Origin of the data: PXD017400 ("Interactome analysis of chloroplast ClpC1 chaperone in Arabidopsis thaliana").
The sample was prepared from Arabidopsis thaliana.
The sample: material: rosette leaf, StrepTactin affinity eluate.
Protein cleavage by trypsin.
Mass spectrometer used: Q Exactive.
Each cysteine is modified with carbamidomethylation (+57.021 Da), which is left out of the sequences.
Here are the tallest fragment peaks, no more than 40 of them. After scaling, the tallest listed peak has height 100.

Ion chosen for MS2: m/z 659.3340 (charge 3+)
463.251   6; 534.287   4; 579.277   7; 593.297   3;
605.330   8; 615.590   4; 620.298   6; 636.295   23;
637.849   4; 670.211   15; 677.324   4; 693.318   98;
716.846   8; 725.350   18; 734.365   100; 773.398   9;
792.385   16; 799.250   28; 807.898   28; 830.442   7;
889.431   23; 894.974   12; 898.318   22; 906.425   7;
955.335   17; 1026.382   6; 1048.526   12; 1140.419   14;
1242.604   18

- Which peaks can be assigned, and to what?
    463.251 y4
  534.287 y5 +A
  605.330 y6 +A
  1048.526 y10
  593.297 y11^2 +H
  1242.604 y12 +G
  734.365 y14^2 +PQ
  889.431 y16^2 +YF
  807.898 b15^2
  725.350 y14-H2O^2
  773.398 b7-H2O

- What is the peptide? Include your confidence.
    VVYFPQGHSEQVAATTNK (confidence 99%)

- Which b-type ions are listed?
  b15.

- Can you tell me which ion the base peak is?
  m/z: 734.365 | Ion: y14^2 | Description: the last 14 residues (PQGHSEQVAATTNK), charge 2+

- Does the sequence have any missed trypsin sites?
  The peptide contains none.

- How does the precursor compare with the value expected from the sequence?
  Against the calculated m/z of 659.3339, the error is +0.1 ppm.